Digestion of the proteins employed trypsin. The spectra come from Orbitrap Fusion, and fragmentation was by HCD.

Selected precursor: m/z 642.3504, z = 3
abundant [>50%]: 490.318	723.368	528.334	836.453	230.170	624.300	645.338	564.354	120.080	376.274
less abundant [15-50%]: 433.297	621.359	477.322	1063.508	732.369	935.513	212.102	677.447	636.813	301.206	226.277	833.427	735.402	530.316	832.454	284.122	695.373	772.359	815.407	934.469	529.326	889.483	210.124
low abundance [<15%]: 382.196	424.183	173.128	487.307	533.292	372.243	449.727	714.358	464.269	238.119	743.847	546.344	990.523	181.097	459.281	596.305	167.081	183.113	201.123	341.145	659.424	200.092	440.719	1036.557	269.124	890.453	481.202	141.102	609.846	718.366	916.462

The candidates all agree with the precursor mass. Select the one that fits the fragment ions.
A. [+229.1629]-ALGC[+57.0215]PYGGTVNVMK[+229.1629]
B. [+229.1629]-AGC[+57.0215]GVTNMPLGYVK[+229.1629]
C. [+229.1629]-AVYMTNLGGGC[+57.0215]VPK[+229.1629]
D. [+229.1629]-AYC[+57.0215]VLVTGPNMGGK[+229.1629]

D fits best. b and y ions matched in the spectrum: 2 for A, 2 for B, 2 for C and 14 for D.

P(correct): 99%
Peak assignments: whole tag at 230.17, int GPN at 269.12, b1 at 301.21, y1 at 376.27, y2 at 433.30, b2 at 464.27, y3 at 490.32, a3 at 596.31, y4 at 621.36, b3 at 624.30, a4 at 695.37, b4 at 723.37, y5 at 735.40, y6 at 832.45, b5 at 836.45, y7 at 889.48, b6 at 935.51, y8 at 990.52